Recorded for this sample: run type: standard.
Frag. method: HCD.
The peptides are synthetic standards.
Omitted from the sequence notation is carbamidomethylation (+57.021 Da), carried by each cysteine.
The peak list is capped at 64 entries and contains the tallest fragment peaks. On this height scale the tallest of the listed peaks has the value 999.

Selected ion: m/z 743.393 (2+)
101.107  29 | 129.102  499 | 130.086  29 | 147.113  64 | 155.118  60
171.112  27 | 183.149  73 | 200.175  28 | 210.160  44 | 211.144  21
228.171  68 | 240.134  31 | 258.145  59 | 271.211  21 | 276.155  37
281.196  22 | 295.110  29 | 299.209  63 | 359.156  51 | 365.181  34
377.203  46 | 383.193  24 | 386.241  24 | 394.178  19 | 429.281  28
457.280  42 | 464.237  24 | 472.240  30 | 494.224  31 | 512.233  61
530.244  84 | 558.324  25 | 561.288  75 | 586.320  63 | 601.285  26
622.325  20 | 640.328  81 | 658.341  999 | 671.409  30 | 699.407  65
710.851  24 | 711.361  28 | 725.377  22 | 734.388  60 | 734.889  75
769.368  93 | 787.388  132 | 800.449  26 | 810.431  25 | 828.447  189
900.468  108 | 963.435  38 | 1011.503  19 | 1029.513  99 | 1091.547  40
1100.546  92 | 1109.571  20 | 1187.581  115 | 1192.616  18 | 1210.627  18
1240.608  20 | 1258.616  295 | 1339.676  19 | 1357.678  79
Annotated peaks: 147.11: y1+ +K, 276.16: y2+ +E, 377.20: y3+ +T, 464.24: y4+ +S, 561.29: y5+ +P, 658.34: y6+ +P, 787.39: y7+ +E, 900.47: y8+ +I, 1029.51: y9+ +E, 1100.55: y10+ +A, 1187.58: y11+ +S, 1258.62: y12+ +A, 1357.68: y13+ +V, 228.17: b2+ +KV, 299.21: b3+ +A, 386.24: b4+ +S, 457.28: b5+ +A, 586.32: b6+ +E, 699.41: b7+ +I, 828.45: b8+ +E, 1109.57: b11+ +PPS, 1210.63: b12+ +T, 1339.68: b13+ +E, 129.10: y1-H2O+, 130.09: y1-NH3+, 258.15: y2-H2O+, 640.33: y6-H2O+, 769.37: y7-H2O+, 1011.50: y9-H2O+, 1240.61: y12-H2O+, 210.16: b2-H2O+, 211.14: b2-NH3+, 281.20: b3-H2O+, 810.43: b8-H2O+, 1192.62: b12-H2O+, 101.11: a1+, 200.18: a2+, 271.21: a3+, 429.28: a5+, 558.32: a6+, 671.41: a7+, 800.45: a8+, 734.39: precursor-H2O++, 734.89: precursor-NH3++, 171.11: internal-VA, 359.16: internal-ASAE, 383.19: internal-PPST, 512.23: internal-PPSTE
First choice: KVASAEIEPPSTEK
Certainty: 99%
Other possibilities: -
PTMs: none | Molecular formula: C64H108N16O24 | Theoretical neutral mass: 1484.7722 Da | Bonds covered: 13 of 13 | Measured neutral mass: 1484.771 Da | Order taken from the database: none